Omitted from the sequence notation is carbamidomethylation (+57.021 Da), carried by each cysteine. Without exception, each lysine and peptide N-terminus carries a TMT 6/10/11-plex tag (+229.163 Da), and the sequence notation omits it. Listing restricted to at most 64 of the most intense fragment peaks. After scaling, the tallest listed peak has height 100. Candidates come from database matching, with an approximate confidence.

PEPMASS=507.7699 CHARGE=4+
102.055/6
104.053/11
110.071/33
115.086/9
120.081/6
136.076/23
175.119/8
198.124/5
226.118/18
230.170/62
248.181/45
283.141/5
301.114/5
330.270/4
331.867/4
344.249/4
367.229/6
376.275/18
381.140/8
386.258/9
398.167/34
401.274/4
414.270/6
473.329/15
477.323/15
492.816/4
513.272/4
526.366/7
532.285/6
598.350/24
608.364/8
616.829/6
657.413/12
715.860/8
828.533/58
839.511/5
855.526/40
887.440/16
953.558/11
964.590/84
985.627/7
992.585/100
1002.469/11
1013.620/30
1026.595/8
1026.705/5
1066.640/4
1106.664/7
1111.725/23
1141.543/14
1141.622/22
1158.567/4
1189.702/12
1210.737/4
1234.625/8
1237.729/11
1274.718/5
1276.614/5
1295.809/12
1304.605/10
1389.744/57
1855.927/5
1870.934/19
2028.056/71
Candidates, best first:
- RPDSSDDRYVMTK [near certain]
Mods: only the fixed ones
Monoisotopic mass: 2027.0512 Da
Error: -0.3 ppm
Share of listed intensity explained: 29%
Protein: Zinc finger RNA-binding protein (ZFR, Q96KR1)
Protein positions: 718-730
Stretches of unproven order: R1-D3, S4-D6, Y9-V10
Fragment matches: 376.275 (y1), 477.323 (y2), 608.364 (y3), 1026.595 (y6), 1141.622 (y7), 715.860 (y10^2+), 598.350 (b3), 887.440 (b6), 1002.469 (b7), 1158.567 (b8), 1141.543 (b8-17), 1304.605 (b9-17), 2028.056 (precursor), 104.053 (imm. M), 136.076 (imm. Y), 230.170 (whole tag)

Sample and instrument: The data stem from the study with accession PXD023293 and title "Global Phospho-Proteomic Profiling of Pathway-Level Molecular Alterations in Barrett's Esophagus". Sample organism: Homo sapiens. The sample: material: esophageal biopsy; multiplexed: Barrett's esophagus, paired adjacent normal and non-Barrett's control biopsies. Digestion of the proteins employed trypsin. Source instrument: Q Exactive HF-X. Peaks come from MaxQuant's processed lists, in which most multiply charged fragments are given as 1+.